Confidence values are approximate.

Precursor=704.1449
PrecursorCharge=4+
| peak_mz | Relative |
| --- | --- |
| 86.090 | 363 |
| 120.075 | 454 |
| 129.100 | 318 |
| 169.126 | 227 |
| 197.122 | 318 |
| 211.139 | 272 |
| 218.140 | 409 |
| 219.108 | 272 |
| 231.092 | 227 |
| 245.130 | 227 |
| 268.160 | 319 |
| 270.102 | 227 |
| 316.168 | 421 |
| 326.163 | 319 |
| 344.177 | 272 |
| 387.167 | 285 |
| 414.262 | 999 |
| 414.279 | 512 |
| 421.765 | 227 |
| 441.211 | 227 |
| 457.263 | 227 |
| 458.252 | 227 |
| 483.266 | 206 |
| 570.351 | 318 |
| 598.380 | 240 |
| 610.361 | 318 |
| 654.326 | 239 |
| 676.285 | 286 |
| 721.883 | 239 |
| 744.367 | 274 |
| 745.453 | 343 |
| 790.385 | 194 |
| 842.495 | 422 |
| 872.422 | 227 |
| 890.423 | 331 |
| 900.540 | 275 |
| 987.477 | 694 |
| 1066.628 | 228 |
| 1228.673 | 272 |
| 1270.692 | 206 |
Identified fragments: 344.177 (b3); 414.279 (y4); 421.765 (y8^2); 457.263 (b4); 570.351 (b5); 598.380 (y6); 745.453 (y7); 1066.628 (b10)
Best candidate: ITELLKPGDVLFDVFAGVGPFAIPVAK
Posterior probability: 90%
PTMs: none
Elemental formula: C136H213N29O35
Error: -9.7 ppm
Protein match: tRNA (guanine(37)-N(1))-methyltransferase (TRMT5, Q32P41)
Neutral mass: 2812.550 Da

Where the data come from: This sample is of Homo sapiens origin. The sample: strain: induced pluripotent stem cell line 606A1, passage 46; material: cell lysate. Proteins were cut into peptides with trypsin. Instrument of acquisition: TripleTOF 5600.